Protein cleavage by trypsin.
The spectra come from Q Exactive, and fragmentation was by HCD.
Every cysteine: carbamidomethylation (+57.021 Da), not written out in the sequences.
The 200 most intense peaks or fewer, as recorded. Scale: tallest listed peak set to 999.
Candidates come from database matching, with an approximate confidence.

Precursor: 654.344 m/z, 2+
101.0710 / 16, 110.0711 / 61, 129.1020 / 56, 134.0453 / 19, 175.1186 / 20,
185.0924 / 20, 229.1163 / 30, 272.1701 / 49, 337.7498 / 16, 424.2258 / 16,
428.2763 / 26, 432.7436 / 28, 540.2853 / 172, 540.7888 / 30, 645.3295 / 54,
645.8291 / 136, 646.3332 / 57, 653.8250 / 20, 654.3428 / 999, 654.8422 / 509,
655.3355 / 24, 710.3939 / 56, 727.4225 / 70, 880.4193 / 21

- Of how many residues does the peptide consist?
  A total of 11 residues.

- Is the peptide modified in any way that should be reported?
  None.

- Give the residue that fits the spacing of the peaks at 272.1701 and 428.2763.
  A gap of 156.1062 fits arginine (R), residue mass 156.1011.

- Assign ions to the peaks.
  654.3428 [prec++]; 654.8422 [prec++ isotope]; 540.2853 [y(9)++]; 645.8291 [prec-NH3++]; 727.4225 [y(6)]; 110.0711 [Imm-H]; 646.3332 [prec-NH3++ isotope]; 710.3939 [y(6)-NH3]; 645.3295 [prec-H2O++]; 272.1701 [y(2)]; 540.7888 [y(9)++ isotope]; 229.1163 [b(2)]; 432.7436 [y(7)++]; 428.2763 [y(3)]; 880.4193 [b(8)]; 175.1186 [y(1)]; 101.0710 [Imm-Q]; 424.2258 [y(7)-NH3++]

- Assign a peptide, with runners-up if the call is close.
  1) VESQHGIERPR | high, 99%